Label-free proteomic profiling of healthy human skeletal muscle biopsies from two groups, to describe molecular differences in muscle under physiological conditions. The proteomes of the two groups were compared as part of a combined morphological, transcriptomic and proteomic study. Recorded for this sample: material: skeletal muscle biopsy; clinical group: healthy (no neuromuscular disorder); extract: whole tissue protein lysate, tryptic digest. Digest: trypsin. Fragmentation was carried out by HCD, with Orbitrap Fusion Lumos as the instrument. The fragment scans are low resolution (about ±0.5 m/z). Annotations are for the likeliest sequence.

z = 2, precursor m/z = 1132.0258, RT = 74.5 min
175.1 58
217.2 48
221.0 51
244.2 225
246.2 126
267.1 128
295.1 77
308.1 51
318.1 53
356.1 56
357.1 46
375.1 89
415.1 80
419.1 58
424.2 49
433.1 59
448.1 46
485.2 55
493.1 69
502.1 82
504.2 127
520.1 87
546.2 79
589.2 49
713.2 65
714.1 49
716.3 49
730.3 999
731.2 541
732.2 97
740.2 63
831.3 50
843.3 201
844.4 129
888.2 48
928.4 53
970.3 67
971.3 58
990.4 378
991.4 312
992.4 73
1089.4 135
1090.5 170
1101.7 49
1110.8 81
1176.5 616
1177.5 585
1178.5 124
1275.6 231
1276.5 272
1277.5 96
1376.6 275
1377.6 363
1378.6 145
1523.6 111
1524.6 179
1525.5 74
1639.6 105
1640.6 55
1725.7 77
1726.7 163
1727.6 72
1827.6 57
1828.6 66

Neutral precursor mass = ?
The neutral mass is 2262.037 Da, from (m/z − 1.00728) × 2.

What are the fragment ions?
{"175.1": "y1 +R", "246.2": "y2 +A", "375.1": "y3 +E", "504.2": "y4 +E", "730.3": "y6 +PE", "843.3": "y7 +I", "990.4": "y8 +F", "1089.4": "y9 +V", "1176.5": "y10 +S", "589.2": "y10++", "1275.6": "y11 +V", "1376.6": "y12 +T", "1523.6": "y13 +F", "1725.7": "y15 +SD", "221.0": "b2 +YG", "308.1": "b3 +S", "740.2": "b7", "713.2": "y6-NH3", "419.1": "b4-H2O", "520.1": "b5-H2O", "970.3": "b9-H2O", "731.2": "y6 13C", "844.4": "y7 13C"}

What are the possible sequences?
1. YGSETSDFTVSVFIPEEEAR - confident

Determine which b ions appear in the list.
b2, b3 and b7.

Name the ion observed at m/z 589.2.
The identity of the m/z 589.2 peak is y10++: the last 10 residues (SVFIPEEEAR), charge 2+.

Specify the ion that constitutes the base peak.
That's y6 at m/z 730.3, in other words the last 6 residues (PEEEAR), charge 1+.